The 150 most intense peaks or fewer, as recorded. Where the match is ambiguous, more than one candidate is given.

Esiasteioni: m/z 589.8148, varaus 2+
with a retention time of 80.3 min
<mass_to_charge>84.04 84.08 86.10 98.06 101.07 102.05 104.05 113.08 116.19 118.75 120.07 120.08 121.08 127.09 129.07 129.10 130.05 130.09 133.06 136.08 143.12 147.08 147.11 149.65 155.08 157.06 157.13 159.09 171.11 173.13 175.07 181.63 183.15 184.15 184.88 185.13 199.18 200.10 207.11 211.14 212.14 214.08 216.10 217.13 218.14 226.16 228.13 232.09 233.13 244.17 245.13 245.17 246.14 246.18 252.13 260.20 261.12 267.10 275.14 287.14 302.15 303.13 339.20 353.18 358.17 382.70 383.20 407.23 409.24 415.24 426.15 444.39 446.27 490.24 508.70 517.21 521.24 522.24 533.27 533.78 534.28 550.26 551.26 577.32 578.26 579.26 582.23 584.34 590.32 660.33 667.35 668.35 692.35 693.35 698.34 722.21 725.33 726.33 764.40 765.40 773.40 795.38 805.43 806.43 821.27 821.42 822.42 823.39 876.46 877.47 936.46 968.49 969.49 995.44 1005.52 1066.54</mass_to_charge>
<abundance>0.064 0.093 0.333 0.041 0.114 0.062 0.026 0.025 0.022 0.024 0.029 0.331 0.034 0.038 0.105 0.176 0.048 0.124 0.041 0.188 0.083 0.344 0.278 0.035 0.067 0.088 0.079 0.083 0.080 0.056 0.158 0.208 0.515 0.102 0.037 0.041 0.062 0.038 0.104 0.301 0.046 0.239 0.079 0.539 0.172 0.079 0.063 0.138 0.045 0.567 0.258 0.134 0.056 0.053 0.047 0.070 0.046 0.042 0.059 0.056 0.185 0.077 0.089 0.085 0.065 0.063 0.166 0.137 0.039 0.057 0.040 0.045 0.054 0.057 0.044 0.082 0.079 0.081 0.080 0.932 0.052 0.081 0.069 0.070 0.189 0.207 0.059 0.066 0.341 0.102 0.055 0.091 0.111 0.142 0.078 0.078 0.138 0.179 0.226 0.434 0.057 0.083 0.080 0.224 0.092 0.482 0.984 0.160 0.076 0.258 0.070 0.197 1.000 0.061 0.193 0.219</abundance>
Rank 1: LPFGPPYYPK (0.99)
Elemental formula: C61H83N11O13
Theoretical neutral mass: 1177.6172 Da
Precursor error: -1.8 ppm
Share of listed intensity explained: 29%
Measured neutral mass: 1177.615 Da
Matched peaks: y2 244.17, a2 183.15, y7 821.42, imm L/I 86.10, imm F 120.08, b2 211.14, y1 147.11, y6 764.40, y8 968.49, imm Y 136.08, int. PFG 302.15, y1-H2O 129.10, y3 407.23, y2+i 245.17, y1-NH3 130.09, a2+i 184.15, imm K-NH3 84.08, y9²⁺ 533.27, y2-H2O 226.16, int. PPY 358.17, y6²⁺ 382.70, b4 415.24, y5 667.35, int. GPP 252.13, imm F+i 121.08

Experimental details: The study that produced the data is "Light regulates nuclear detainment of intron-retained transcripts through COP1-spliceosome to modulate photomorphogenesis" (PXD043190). Taxon: Arabidopsis thaliana. Digestion enzyme: trypsin. MS instrument: Orbitrap Fusion | fragmentation: HCD.